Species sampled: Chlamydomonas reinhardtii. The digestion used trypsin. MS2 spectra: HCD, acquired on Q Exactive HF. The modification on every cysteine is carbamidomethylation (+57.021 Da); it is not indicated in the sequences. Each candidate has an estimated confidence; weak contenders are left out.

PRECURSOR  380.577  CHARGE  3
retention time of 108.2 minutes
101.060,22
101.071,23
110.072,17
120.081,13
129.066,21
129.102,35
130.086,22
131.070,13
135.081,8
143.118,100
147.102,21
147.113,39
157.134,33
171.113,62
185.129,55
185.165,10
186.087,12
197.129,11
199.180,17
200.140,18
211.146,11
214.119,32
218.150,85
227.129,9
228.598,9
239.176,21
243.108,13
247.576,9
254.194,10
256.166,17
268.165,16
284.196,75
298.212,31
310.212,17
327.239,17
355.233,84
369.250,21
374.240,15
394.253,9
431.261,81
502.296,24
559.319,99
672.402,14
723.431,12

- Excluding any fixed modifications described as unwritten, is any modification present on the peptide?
  No, nothing to report.

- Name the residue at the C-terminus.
  It is lysine (K).

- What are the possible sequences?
  AVLALLGAGGVAK
Estimated probability: 99%

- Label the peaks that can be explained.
  a2: 143.118
y7: 559.319
y2: 218.150
b4: 355.233
y5: 431.261
b3: 284.196
b2: 171.113
internal LA: 185.129
y1: 147.113
y1-H2O: 129.102
internal LA-CO: 157.134
internal GGV: 214.119
internal LAL: 298.212
y6: 502.296
internal GA-CO: 101.071
y1-NH3: 130.086
internal GA: 129.066
y2-H2O: 200.140
a4: 327.239
y4: 374.240
y8: 672.402
internal GAGG: 243.108
internal GAG: 186.087

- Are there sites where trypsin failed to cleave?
  None.